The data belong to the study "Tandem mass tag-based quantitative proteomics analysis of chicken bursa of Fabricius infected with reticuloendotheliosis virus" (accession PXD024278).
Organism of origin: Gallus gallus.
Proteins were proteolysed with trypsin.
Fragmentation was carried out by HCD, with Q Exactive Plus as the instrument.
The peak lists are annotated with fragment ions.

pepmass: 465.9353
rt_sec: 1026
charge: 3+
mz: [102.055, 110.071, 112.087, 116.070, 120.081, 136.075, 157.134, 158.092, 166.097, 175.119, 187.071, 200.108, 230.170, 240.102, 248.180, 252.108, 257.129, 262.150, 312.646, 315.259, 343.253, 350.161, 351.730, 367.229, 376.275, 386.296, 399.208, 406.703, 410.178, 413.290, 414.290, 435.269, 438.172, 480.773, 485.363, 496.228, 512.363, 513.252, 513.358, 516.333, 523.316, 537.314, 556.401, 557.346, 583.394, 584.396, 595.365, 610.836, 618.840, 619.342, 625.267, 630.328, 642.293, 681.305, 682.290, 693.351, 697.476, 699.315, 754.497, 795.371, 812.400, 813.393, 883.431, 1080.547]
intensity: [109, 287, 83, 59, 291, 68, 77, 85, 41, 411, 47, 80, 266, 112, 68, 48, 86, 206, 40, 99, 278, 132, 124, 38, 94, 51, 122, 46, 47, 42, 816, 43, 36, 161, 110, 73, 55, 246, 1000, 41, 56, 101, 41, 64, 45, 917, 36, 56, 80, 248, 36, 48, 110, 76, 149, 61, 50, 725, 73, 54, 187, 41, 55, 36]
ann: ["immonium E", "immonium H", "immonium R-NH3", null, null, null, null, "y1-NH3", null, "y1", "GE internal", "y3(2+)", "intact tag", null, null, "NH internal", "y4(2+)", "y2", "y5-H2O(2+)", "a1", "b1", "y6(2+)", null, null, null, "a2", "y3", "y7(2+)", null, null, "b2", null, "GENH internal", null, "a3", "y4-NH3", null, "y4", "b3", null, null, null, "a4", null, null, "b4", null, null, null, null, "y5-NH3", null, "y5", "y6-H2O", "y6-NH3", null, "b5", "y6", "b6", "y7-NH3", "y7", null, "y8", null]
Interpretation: [TMT6plex]-IAVALGENHSR
ID confidence: 99%
Formula: C57[13C]4H103N18[15N]O18
Mass error: +0.6 ppm
Share of listed intensity explained: 76%
Protein: Importin-13 (IPO13, Q5ZIC8)
Protein positions: 306-316
Species: Gallus gallus
Stretches of unproven order: none